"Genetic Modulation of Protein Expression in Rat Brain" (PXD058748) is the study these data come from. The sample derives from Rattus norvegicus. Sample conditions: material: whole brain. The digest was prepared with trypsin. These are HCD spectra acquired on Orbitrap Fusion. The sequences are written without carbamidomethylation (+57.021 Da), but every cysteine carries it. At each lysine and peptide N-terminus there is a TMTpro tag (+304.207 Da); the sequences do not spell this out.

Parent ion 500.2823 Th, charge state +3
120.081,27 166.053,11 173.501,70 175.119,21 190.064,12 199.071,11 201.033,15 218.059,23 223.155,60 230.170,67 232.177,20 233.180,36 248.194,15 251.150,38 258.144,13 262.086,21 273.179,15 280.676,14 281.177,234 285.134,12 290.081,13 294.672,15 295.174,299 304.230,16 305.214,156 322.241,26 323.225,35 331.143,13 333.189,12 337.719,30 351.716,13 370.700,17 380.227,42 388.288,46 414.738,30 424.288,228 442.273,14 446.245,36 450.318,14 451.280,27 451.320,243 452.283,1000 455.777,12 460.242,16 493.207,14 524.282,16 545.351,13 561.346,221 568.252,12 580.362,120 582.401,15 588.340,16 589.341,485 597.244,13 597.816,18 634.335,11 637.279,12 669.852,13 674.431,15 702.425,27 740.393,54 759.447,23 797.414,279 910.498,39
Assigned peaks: 451.320 -> y1, 580.362 -> y2, 740.393 -> y3, 370.700 -> y3²⁺, 797.414 -> y4, 910.498 -> y5, 524.282 -> y6²⁺, 452.283 -> b1, 589.341 -> b2, 295.174 -> b2²⁺, 702.425 -> b3, 351.716 -> b3²⁺, 759.447 -> b4, 380.227 -> b4²⁺, 460.242 -> b5²⁺, 424.288 -> a1, 561.346 -> a2, 674.431 -> a3, 190.064 -> GC-CO internal, 218.059 -> GC internal, 223.155 -> HI-CO internal, 251.150 -> HI internal, 262.086 -> CE-CO internal, 290.081 -> CE internal, 331.143 -> IGC internal, 120.081 -> F immonium, 305.214 -> tag ion
Matches:
- FHIGCEK 0.99
Mass error: -0.6 ppm; Intensity explained: 78%; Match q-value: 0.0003; Species: Rattus norvegicus; Observed mass: 1497.825 Da; Order not shown by the fragments: none